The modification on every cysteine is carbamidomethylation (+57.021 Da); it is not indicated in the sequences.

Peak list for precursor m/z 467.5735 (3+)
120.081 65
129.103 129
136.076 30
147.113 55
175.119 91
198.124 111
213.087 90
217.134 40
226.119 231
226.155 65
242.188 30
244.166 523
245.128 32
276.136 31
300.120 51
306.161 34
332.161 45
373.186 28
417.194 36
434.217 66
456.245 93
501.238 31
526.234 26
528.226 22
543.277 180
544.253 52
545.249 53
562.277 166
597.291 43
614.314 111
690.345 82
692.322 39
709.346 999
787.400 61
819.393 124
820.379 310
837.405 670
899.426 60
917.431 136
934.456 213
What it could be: {"LKEDQPFSPDPK": 0.99}
PTMs: none; Precursor error: +0.2 ppm; Backbone bonds with an ion: 7 of 11; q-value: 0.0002; Taxon: Trichoplusia ni; Observed mass: 1399.699 Da
Assigned peaks:
- imm. F, 120.081
- y1-H2O, 129.103
- y1, 147.113
- y2-H2O, 226.155
- b2, 242.188
- y2, 244.166
- int SPD, 300.120
- int PFS, 332.161
- int QPF, 373.186
- y4, 456.245
- y5, 543.277
- b5-NH3, 597.291
- b5, 614.314
- y6, 690.345
- y7, 787.400

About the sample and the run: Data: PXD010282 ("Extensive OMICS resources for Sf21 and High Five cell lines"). Species in the dataset: Spodoptera frugiperda and Trichoplusia ni. Sample conditions: strain: High Five; material: cells; extract: tryptic peptides, high pH reversed-phase prefractionated; method: MaxQuant Andromeda peak list, HCD FTMS. Protease for the digest: trypsin. The peak lists were processed by MaxQuant, which moves fragments of known charge to their 1+ m/z.